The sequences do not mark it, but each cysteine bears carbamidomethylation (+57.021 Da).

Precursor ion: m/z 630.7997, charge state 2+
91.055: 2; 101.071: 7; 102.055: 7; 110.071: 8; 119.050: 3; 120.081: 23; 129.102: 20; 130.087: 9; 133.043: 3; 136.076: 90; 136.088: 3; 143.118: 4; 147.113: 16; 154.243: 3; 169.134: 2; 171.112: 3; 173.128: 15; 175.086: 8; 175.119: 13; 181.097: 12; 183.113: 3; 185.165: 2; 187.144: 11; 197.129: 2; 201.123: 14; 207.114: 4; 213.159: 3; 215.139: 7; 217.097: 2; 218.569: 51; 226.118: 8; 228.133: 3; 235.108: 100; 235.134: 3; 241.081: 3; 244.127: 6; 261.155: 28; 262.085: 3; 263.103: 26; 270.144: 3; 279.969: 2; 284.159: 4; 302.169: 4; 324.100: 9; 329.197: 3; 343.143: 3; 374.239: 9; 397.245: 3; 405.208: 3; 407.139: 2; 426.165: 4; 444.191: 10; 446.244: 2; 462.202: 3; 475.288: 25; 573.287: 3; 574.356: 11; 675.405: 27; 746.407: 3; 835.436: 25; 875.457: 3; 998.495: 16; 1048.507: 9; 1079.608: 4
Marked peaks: 120.081 immonium F; 129.102 y1-H2O; 130.087 y1-NH3; 133.043 immonium C(cam); 136.076 immonium Y; 147.113 y1; 173.128 internal-TV-CO; 183.113 internal-TV-H2O; 187.144 internal-TI-CO; 197.129 internal-TI-H2O; 201.123 internal-TV; 215.139 internal-TI; 228.133 internal-IN; 235.108 a2; 244.127 y2-NH3; 261.155 y2; 262.085 internal-CT; 263.103 b2; 284.159 internal-TVT-H2O; 302.169 internal-TVT; 324.100 internal-YC; 329.197 y6-H2O 2+; 374.239 y3; 426.165 b3; 462.202 internal-CTVT; 475.288 y4; 573.287 y9 2+; 574.356 y5; 675.405 y6; 835.436 y7; 998.495 y8
Top hit: DFYCTVTINK (firm, 99%)
Monoisotopic mass: 1259.5856 Da | Mass error: -0.6 ppm | Matched intensity: 72% | Cleavages seen: 9 of 9 | Protein match: Large ribosomal subunit protein bL9m (mRpL9, Q9VF89) | Residues: 194-203 | Taxon: Drosophila melanogaster | Measured neutral mass: 1259.585 Da

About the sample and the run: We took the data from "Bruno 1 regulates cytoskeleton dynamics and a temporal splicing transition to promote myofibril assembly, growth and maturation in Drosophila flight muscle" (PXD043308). The sample material stems from Drosophila melanogaster. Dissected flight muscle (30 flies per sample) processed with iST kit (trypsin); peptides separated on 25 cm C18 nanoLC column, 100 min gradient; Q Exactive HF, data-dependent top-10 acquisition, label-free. Sample conditions: material: flight muscle. The protease here was trypsin. Spectra were acquired by HCD fragmentation; the instrument was Q Exactive HF.